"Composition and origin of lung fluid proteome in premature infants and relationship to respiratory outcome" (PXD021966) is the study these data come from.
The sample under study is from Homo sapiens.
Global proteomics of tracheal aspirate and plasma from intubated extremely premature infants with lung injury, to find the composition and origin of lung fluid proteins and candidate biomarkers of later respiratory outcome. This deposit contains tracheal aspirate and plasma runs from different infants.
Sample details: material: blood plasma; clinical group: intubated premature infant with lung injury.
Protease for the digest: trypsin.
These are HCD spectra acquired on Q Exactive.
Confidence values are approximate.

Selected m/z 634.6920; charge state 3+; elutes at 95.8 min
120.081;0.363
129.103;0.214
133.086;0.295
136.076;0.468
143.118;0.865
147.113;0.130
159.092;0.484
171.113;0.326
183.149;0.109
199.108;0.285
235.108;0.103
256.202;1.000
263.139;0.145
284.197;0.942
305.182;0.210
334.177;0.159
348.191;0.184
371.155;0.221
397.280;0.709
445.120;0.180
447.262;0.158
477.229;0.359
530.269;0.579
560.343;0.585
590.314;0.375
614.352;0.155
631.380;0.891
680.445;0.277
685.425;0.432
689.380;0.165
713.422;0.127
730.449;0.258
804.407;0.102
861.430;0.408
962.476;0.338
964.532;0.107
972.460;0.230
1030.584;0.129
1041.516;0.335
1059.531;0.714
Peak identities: y1-H2O 129.10, imm Y 136.08, a1 143.12, y1 147.11, b1 171.11, PT internal 199.11, YA internal 235.11, a2 256.20, b2 284.20, y3 305.18, YAV internal 334.18, IYA internal 348.19, PTGD internal 371.16, b3 397.28, IYAV internal 447.26, y5 477.23, y11^2+ 530.27, b4 560.34, y6 590.31, b5 631.38, y7 689.38, b6 730.45, y8 804.41, y9 861.43, y10 962.48, y11-H2O 1041.52, y11 1059.53
Suggested sequence: (+57.02)-LLIYAVLPTGDVIGDSAK (very likely, 90%)
Theoretical neutral mass: 1901.0510 Da; Share of listed intensity explained: 79%; Bonds covered: 15 of 17; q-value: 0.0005; Protein: Alpha-2-macroglobulin (A2M, P01023); Residues: 540-557; Neutral mass: 1901.054 Da